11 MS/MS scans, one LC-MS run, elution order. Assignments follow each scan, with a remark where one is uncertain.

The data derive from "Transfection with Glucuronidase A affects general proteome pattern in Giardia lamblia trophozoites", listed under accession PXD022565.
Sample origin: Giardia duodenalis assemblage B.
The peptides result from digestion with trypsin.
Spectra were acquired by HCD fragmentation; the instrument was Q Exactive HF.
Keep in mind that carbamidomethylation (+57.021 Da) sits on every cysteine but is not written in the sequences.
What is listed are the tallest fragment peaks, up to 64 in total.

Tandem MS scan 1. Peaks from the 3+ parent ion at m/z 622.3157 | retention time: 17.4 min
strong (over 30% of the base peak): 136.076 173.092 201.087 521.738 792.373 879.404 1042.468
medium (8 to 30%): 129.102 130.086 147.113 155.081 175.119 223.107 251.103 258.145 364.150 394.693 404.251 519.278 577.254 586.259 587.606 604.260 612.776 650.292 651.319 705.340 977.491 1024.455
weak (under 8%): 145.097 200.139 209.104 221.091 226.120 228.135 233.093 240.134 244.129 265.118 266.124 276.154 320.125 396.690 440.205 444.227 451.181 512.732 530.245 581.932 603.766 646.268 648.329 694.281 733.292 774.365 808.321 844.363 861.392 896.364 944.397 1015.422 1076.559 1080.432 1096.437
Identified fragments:
y1 +K	147.113
y6	648.329
y9 +TEV	977.491
y10 +V	1076.559
b2 +HQ	266.124
b6	651.319
b7 2+ +H	394.693
b8 2+ +V	444.227
y1-H2O	129.102
y1-NH3	130.086
y2-NH3	258.145
Proposed sequence: HQSVAQHVTEVSSQAQK picked at isotope +1, probability 80%

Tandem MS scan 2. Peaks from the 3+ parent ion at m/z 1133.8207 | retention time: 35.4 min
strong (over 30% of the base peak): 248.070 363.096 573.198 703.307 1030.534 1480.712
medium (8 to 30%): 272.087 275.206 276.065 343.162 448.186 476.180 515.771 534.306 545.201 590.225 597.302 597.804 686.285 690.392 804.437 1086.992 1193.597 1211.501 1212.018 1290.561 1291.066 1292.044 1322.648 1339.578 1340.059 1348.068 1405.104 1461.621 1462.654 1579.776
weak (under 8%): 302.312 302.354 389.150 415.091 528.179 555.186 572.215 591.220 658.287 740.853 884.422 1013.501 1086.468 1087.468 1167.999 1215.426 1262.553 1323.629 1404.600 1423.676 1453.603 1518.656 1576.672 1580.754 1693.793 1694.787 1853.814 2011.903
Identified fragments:
y2 +KK	275.206
y4 +CV	534.306
y6 +GV	690.392
y7 +N	804.437
y9 +PE	1030.534
y9 2+	515.771
y10 +Y	1193.597
y10 2+	597.302
y11 +E	1322.648
y12 +T	1423.676
y13 +G	1480.712
y13 2+	740.853
y14 +V	1579.776
y15 +N	1693.793
y18 +SAC	2011.903
y19 2+ +C	1086.468
y20 2+ +Y	1167.999
y23 2+ +GTS	1290.561
y24 2+ +D	1348.068
y25 2+ +I	1404.600
y26 2+ +N	1461.621
b2 +SC	248.070
b3 +D	363.096
b4 +L	476.180
b5 +N	590.225
b6 +I	703.307
y9-NH3	1013.501
y24-NH3 2+	1339.578
b5-H2O	572.215
b5-NH3	573.198
b6-NH3	686.285
a4	448.186
int CD	276.065
int DLN	343.162
int CDL	389.150
y10 2+ M+1	597.804
y23 2+ M+1	1291.066
y25 2+ M+1	1405.104
y15 M+1	1694.787
Proposed sequence: SCDLNIDGTSYCSACNVGTEYPENGVCVKK picked at isotope +2, probability 99%
Calculated monoisotopic mass: 3396.4367 Da
Stretches of unproven order: S1-C2, G8-S10, S13-C15, P22-E23, G25-V26, C27-V28

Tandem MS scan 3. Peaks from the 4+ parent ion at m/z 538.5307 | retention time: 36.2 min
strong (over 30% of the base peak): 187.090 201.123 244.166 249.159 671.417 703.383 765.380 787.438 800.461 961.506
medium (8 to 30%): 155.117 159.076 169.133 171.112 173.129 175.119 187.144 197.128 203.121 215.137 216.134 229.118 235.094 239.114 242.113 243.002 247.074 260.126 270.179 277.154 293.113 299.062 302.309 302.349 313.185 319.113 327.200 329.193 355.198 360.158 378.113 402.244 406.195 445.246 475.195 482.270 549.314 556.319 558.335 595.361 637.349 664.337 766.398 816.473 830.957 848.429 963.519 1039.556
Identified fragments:
y1 +R	175.119
y3 +LN	402.244
y4 +F	549.314
y5 +D	664.337
y6 +T	765.380
y8 +PV	961.506
y11 2+ +PSK	637.349
b2 +GL	171.112
b3 +V	270.179
Proposed sequence: GLVMGCKEPSKPVTDFLNR picked at isotope +3, probability 90%
Calculated monoisotopic mass: 2147.0867 Da
From protein: Pyruvate dehydrogenase (Ferredoxin/flavodoxin-dependent) (QR46_1014, A0A132NY12)
Organism: Giardia duodenalis
Stretches of unproven order: G1-L2, M4-E8, P9-K11, P12-V13, L17-N18

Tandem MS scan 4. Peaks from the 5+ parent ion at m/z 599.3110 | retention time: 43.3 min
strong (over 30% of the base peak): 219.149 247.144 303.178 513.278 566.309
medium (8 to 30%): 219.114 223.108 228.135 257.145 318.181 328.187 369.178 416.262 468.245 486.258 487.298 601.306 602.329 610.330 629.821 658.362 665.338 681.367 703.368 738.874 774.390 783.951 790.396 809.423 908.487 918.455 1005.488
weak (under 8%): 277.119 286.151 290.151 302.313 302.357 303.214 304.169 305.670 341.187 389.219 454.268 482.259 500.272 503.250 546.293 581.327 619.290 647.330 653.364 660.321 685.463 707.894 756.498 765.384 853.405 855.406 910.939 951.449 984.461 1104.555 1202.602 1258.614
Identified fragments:
y2 +QR	303.178
y3 +I	416.262
y4 +A	487.298
y5 +D	602.329
y6 +Y	765.384
y8 +AD	951.449
y11 +HAV	1258.614
y11 2+	629.821
y15 2+	855.406
b4	513.278
b4 2+	257.145
b5 +P	610.330
b5 2+	305.670
b6 +A	681.367
b6 2+	341.187
b8 +AG	809.423
b9 +V	908.487
y2-NH3	286.151
y16-NH3 2+	910.939
int AGV	228.135
Proposed sequence: IRQDPAAGVFVQNLSHHAVADYDAIQR picked at isotope +1, probability 98%
Calculated monoisotopic mass: 2990.5111 Da
Stretches of unproven order: I1-D4, A7-G8, F10-Q12, N13-H16, H17-V19, A20-D21, Q26-R27

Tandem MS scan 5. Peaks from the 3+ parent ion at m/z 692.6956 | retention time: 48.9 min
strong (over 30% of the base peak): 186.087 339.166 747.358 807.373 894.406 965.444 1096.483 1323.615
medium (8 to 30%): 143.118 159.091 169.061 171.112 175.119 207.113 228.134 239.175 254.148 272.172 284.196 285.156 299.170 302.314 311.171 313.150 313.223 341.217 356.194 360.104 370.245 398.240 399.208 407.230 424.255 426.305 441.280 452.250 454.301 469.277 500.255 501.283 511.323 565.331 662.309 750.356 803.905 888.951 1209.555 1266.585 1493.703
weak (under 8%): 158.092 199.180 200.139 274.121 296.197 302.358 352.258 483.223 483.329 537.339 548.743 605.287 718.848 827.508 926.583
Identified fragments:
y1 +R	175.119
y3 +SH	399.208
y4 +T	500.255
y6 +SY	750.356
y7 +G	807.373
y8 +S	894.406
y9 +A	965.444
y9 2+	483.223
y10 +M	1096.483
y10 2+	548.743
y11 +L	1209.555
y11 2+	605.287
y12 +G	1266.585
y13 +G	1323.615
y13 2+	662.309
y14 2+ +I	718.848
y15 +G	1493.703
y15 2+	747.358
y16 2+ +I	803.905
y18 2+ +GL	888.951
b2 +AN	186.087
b3 +L	299.170
b4 +G	356.194
b5 +L	469.277
b2-NH3	169.061
b4-NH3	339.166
b5-NH3	452.250
b6-NH3	565.331
a2	158.092
a5	441.280
int LG-CO	143.118
int LG	171.112
int NL-CO	200.139
int NL	228.134
int LGL	284.196
int NLG	285.156
int GLIG	341.217
int NLGL	398.240
Proposed sequence: ANLGLIGIGGLMASGSYTSHR picked at isotope +1, probability 99%
Calculated monoisotopic mass: 2074.0630 Da
Stretches of unproven order: A1-N2, S16-Y17, S19-H20

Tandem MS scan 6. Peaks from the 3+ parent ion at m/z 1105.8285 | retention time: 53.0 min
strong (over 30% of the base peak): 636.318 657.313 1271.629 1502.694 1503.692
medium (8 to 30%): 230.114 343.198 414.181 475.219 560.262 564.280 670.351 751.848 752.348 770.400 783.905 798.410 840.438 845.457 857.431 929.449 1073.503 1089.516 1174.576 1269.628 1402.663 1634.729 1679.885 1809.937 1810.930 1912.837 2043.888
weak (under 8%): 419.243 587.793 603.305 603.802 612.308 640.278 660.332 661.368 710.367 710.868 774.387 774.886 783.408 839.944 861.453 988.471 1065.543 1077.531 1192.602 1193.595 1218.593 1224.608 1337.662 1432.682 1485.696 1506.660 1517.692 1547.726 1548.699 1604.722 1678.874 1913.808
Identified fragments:
y3 +MLR	419.243
y5 +LE	661.368
y7 +AE	861.453
y9 +SE	1077.531
y10 +P	1174.576
y10 2+	587.793
y11 +P	1271.629
y11 2+	636.318
y12 +M	1402.663
y13 +D	1517.692
y14 +S	1604.722
b6	670.351
b7 +Q	798.410
b8 +M	929.449
b10 +GS	1073.503
b12 +PV	1269.628
b13 +Y	1432.682
b14 +D	1547.726
b17 +YSD	1912.837
b18 +M	2043.888
int PVYD	475.219
Proposed sequence: DRDGLIQMGSPVYDYSDMPPSEAELEMLR picked at isotope +1, probability 90%
Calculated monoisotopic mass: 3313.4941 Da
Stretches of unproven order: D1-I6, G9-S10, P11-V12, S21-E22, A23-E24, L25-E26, M27-R29

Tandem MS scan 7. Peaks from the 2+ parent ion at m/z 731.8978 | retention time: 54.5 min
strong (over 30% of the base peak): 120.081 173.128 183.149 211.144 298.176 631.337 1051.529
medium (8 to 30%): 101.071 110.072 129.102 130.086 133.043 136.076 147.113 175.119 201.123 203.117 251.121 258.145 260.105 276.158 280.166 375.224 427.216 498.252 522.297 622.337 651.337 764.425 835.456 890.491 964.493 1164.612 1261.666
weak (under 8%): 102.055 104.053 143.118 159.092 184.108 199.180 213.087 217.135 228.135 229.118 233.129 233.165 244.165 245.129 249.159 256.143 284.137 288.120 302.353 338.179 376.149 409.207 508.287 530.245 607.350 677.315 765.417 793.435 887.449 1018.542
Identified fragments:
y1 +K	147.113
y2 +E	276.158
y3 +V	375.224
y4 +F	522.297
y5 +E	651.337
y6 +L	764.425
y7 +A	835.456
y8 +E	964.493
y9 +S	1051.529
y10 +L	1164.612
y11 +P	1261.666
y11 2+	631.337
b2 +SL	201.123
b3 +P	298.176
y1-H2O	129.102
y1-NH3	130.086
y2-H2O	258.145
y11-H2O 2+	622.337
b3-H2O	280.166
a2	173.128
int LP-CO	183.149
int LP	211.144
int VE	229.118
int SEA	288.120
int PLSE	427.216
int PLSEA	498.252
imm(E)	102.055
imm(F)	120.081
Proposed sequence: SLPLSEALEFVEK picked at isotope +1, probability 99%
Calculated monoisotopic mass: 1460.7763 Da
Stretches of unproven order: S1-L2

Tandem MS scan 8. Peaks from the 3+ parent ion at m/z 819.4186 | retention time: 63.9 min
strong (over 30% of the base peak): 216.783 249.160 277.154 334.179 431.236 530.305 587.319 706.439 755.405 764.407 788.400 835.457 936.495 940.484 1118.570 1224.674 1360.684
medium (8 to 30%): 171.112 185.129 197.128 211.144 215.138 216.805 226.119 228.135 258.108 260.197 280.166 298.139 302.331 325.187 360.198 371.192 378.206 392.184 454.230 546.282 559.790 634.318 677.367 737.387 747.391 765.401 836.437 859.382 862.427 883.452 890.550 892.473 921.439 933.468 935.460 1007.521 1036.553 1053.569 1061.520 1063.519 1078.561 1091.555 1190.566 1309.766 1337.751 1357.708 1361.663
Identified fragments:
y7	587.319
y9 +PA	755.405
y9 2+	378.206
y12 +GGA	940.484
y13 +L	1053.569
y24 3+	765.401
b10	1091.555
y9-H2O	737.387
Proposed sequence: CYITLAQAIGM(+15.99)YLGGAPAGPAGTGK picked at isotope +2, probability 85%
Calculated monoisotopic mass: 2453.2083 Da
From protein: Dynein heavy chain (QR46_1326, A0A132NY92)
Organism: Giardia duodenalis
Stretches of unproven order: Y2-G10, M11-Y12, G14-A16, P17-A18, G19-K25

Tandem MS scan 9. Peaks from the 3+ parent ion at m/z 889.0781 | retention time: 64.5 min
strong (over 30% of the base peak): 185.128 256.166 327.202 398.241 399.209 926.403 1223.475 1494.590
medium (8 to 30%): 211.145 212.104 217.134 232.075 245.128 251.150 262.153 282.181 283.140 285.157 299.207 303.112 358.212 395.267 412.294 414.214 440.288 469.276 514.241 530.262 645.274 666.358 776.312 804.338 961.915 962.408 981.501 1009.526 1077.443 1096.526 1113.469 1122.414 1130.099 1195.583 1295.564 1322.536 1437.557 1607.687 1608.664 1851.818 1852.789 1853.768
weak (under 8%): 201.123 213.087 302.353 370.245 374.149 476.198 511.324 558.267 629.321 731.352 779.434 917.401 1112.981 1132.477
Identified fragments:
y2 +SR	262.153
y3 +H	399.209
y4 +D	514.241
y5 +M	645.274
y6 +M	776.312
y7 +W	962.408
y8 +C	1122.414
y9 +T	1223.475
y10 +V	1322.536
y11 +D	1437.557
y12 +G	1494.590
y13 +I	1607.687
y13 2+	804.338
y15 +PF	1851.818
y15 2+	926.403
y16 2+ +A	961.915
y18 2+ +AC	1077.443
y19 2+ +A	1112.981
b2 +AL	185.128
b3 +A	256.166
b4 +A	327.202
b5 +I	440.288
b6 +A	511.324
y2-NH3	245.128
y15-H2O 2+	917.401
a4	299.207
a5	412.294
int VT	201.123
int AC	232.075
int AAC	303.112
int PFI	358.212
int AACA	374.149
int CAPF	476.198
int PFIGD	530.262
Proposed sequence: ALAAIAACAPFIGDVTCWMMDHSR picked at isotope +1, probability 99%
Calculated monoisotopic mass: 2663.2117 Da
Stretches of unproven order: A1-L2, A7-C8, P10-F11, S23-R24

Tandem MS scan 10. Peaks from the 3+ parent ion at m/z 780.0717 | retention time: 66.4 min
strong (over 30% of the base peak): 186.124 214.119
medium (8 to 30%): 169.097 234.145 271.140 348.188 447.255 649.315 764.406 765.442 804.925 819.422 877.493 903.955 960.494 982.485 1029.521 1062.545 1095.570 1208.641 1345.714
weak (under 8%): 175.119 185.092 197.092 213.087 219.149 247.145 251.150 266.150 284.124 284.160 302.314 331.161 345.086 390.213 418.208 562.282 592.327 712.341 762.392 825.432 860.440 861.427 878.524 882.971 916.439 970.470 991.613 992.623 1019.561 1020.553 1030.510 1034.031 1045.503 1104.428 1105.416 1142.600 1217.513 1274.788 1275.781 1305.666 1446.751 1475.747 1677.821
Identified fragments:
y2 +SK	234.145
y3 +N	348.188
y4 +V	447.255
y5 +D	562.282
y6 +S	649.315
y7 +I	762.392
y8 +G	819.422
y9 +Y	982.485
y10 +L	1095.570
y11 +L	1208.641
y12 +H	1345.714
y13 +T	1446.751
y15 2+ +CL	860.440
y16 2+ +S	903.955
y17 2+ +L	960.494
y18 2+ +F	1034.031
y19 2+ +G	1062.545
b2 +NV	214.119
b3 +G	271.140
b4 +F	418.208
y3-NH3	331.161
b2-NH3	197.092
a2	186.124
a4	390.213
int HL	251.150
Proposed sequence: NVGFLSCLTHLLYGISDVNSK picked at isotope +1, probability 99%
Calculated monoisotopic mass: 2336.1835 Da
Stretches of unproven order: N1-V2, C7-L8, S20-K21

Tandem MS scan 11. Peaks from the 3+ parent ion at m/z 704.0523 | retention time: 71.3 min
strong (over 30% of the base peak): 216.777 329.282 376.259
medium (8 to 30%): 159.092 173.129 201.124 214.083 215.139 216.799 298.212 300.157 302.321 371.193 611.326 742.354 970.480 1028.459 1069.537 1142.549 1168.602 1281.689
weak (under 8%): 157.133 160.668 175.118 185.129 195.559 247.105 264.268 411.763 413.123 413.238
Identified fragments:
y1 +R	175.118
y5	611.326
y6 +M	742.354
y8 +DL	970.480
y9 +V	1069.537
y10 +V	1168.602
y11 +L	1281.689
b3-H2O	214.083
int IAI	298.212
int LADI	413.238
Proposed sequence: GSSLADIAILVVDLMHGLER picked at isotope +1, probability 90%
Calculated monoisotopic mass: 2108.1300 Da
From protein: Translation initiation factor IF-2 (QR46_1956, A0A132NWH1)
Organism: Giardia duodenalis
Stretches of unproven order: G1-I9, D13-L14, H16-E19